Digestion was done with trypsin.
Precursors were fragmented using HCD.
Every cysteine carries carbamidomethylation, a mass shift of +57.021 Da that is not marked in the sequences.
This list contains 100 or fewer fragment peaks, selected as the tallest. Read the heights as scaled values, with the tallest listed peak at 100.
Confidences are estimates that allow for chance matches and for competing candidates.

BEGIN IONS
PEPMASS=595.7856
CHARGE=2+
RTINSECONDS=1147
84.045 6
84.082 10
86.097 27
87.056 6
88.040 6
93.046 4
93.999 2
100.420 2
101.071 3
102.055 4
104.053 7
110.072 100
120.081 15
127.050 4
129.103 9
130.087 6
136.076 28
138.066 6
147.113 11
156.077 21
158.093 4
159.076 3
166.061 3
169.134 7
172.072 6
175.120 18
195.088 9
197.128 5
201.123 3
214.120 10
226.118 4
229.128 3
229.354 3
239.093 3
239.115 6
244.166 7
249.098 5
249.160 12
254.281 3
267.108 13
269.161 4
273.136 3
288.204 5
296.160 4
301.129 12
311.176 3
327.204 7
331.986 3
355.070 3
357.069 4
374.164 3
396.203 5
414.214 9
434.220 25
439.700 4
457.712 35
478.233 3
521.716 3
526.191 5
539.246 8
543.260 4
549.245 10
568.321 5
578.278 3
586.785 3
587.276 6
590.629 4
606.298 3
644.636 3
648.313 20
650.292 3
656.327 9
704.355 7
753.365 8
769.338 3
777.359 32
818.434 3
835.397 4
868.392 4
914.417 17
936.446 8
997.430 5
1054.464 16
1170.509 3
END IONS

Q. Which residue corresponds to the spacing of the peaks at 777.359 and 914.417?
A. Observed 137.058, residue mass 137.059, matched to histidine (H).

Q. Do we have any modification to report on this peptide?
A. No, none.

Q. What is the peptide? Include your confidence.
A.
#1 LYHEVDGMAR, probability 99%

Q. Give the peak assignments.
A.
ion	m/z
E-H2O immonium	84.05
L/I immonium	86.10
D immonium	88.04
E immonium	102.06
M immonium	104.05
H immonium	110.07
Y immonium	136.08
y1-NH3	158.09
y1	175.12
y2-NH3	229.13
internal HE-CO	239.12
internal HE-H2O	249.10
a2	249.16
internal HE	267.11
internal YH-CO	273.14
internal YH	301.13
b3-H2O	396.20
b3	414.21
y4	434.22
y8²⁺	457.71
y9²⁺	539.25
b4	543.26
y5	549.25
precursor-H2O²⁺	586.79
precursor-NH3²⁺	587.28
y6	648.31
y7	777.36
y8	914.42

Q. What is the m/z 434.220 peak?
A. m/z 434.220, ion y4, the last 4 residues (GMAR), charge 1+.

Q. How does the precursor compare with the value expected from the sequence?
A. Compared with the calculated m/z (595.7848), the error amounts to +1.4 ppm.

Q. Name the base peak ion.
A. Ion H immonium is the peak at m/z 110.072: the immonium ion of histidine.

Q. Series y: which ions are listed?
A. y1, y4, y5, y6, y7, y8 and y9.